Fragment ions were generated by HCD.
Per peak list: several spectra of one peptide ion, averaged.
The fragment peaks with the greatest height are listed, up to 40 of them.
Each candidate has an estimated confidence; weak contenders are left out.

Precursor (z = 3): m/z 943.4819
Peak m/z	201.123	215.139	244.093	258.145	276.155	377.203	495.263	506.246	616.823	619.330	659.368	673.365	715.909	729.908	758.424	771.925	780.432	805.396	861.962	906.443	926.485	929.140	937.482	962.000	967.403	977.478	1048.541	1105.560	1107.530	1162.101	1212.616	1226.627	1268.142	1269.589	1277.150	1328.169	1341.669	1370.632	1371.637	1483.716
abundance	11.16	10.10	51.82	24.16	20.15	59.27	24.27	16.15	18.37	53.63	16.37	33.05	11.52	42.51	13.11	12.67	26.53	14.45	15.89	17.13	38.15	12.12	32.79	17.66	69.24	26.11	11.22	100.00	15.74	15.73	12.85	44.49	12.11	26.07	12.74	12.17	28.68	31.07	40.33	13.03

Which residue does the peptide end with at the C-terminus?
Lysine, symbol K.

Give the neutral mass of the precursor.
It is 2827.424 Da, since (m/z − 1.00728) × 3 gives that value.

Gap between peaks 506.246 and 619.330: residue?
The residue mass of leucine or isoleucine (L/I) is 113.084, which matches the gap of 113.084.

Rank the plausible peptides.
RFRELASEVGSLLTYEATADLETEK
Conf.: 0.99

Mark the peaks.
276.155 -> y2; 377.203 -> y3; 506.246 -> y4; 619.330 -> y5; 805.396 -> y7; 906.443 -> y8; 977.478 -> y9; 1269.589 -> y11; 1370.632 -> y12; 1483.716 -> y13; 495.263 -> b8(2+); 616.823 -> b11(2+); 673.365 -> b12(2+); 729.908 -> b13(2+); 780.432 -> b14(2+); 861.962 -> b15(2+); 926.485 -> b16(2+); 962.000 -> b17(2+); 1105.560 -> b20(2+); 1162.101 -> b21(2+); 1226.627 -> b22(2+); 1277.150 -> b23(2+); 1341.669 -> b24(2+); 258.145 -> y2-H2O; 1328.169 -> y24-NH3(2+); 771.925 -> b14-NH3(2+); 1268.142 -> b23-H2O(2+); 937.482 -> precursor-H2O(3+); 201.123 -> internal-SL; 215.139 -> internal-LT; 1371.637 -> y12+i